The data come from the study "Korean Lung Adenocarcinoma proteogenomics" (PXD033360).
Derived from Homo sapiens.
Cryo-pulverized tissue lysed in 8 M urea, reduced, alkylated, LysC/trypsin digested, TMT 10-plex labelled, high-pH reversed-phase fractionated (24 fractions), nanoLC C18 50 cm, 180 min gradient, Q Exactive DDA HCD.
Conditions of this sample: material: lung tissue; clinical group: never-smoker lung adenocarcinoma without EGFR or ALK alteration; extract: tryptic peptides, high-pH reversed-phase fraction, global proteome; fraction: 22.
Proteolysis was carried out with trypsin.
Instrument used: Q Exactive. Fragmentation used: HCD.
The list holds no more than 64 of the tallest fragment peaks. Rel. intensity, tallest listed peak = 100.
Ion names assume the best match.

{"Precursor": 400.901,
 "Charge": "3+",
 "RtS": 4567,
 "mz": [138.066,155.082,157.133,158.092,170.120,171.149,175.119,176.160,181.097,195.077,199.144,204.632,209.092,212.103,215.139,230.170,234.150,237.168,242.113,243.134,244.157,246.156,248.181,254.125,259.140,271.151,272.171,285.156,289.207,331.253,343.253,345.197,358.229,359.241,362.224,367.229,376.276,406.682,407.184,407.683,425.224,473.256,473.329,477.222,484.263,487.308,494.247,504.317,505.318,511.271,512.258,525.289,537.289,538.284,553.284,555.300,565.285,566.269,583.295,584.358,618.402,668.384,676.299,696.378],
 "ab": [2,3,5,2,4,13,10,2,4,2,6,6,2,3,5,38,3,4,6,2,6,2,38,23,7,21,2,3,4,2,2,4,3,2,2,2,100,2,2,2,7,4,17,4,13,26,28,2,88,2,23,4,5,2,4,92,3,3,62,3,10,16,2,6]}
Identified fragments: 376.28 -> y1, 505.32 -> y2, 618.40 -> y3, 271.15 -> b2, 425.22 -> b4, 512.26 -> b5, 583.30 -> b6, 696.38 -> b7, 487.31 -> y2-H2O, 244.16 -> y2-H2O++, 254.13 -> b2-NH3, 494.25 -> b5-H2O, 565.29 -> b6-H2O, 566.27 -> b6-NH3, 484.26 -> a5, 555.30 -> a6, 668.38 -> a7, 155.08 -> internal-PG, 215.14 -> internal-LE-CO, 242.11 -> internal-PGS, 243.13 -> internal-LE, 230.17 -> tag ion
Ranked matches:
1. NRPGSALEK(tmt) - 0.99
Modified residues: a TMT 6/10/11-plex tag on K9
Formula: C48[13C]4H90N15[15N]O16
Theoretical neutral mass: 1199.6825 Da
Protein match: Cytochrome b-c1 complex subunit 1, mitochondrial (UQCRC1, P31930)
Protein's organism: Homo sapiens
Order not shown by the fragments: N1-R2, P3-G4